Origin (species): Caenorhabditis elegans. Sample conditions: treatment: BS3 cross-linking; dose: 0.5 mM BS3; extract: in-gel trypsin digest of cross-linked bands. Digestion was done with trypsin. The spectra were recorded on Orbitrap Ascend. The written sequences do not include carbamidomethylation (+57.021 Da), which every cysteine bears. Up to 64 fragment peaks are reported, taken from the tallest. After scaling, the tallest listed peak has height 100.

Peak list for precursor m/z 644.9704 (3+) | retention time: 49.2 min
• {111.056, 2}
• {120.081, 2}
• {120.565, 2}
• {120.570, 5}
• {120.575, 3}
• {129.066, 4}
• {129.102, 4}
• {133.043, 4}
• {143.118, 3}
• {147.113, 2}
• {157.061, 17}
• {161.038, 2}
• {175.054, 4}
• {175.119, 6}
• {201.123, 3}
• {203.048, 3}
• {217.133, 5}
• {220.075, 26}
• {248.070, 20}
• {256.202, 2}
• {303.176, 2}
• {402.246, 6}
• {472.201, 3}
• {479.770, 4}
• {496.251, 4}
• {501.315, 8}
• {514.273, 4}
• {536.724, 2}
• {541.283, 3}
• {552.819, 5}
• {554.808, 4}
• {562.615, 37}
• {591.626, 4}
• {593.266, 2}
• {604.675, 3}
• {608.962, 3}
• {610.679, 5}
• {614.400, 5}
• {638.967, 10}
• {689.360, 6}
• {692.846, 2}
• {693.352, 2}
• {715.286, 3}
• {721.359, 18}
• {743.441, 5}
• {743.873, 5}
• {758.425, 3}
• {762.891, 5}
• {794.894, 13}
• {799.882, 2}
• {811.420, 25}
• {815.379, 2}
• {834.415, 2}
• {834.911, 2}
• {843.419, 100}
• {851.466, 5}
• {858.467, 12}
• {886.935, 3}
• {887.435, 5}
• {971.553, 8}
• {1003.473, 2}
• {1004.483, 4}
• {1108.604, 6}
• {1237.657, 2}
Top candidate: CSPFGM[+15.9949]EHLDEIVVQR - confident, 99%
Mods: oxidation on M6; Chemical formula: C82H129N23O27S2; Calculated mass: 1931.8870 Da; Mass error: +1.2 ppm; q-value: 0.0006; Species: Caenorhabditis elegans; Neutral mass: 1931.889 Da
Ion assignments: 175.119 y1+ | 303.176 y2+ | 402.246 y3+ | 501.315 y4+ | 614.400 y5+ | 743.441 y6+ | 858.467 y7+ | 971.553 y8+ | 1108.604 y9+ | 554.808 y9++ | 1237.657 y10+ | 692.846 y11++ | 721.359 y12++ | 794.894 y13++ | 843.419 y14++ | 562.615 y14+++ | 886.935 y15++ | 591.626 y15+++ | 248.070 b2+ | 689.360 y12-CH4SO++ | 762.891 y13-CH4SO++ | 811.420 y14-CH4SO++ | 834.415 y14-H2O++ | 834.911 y14-NH3++ | 133.043 a1+ | 220.075 a2+ | 638.967 precursor-H2O+++ | 715.286 PFGM[+15.9949]EH internal | 120.081 immonium F | 693.352 y11++ isotope | 887.435 y15++ isotope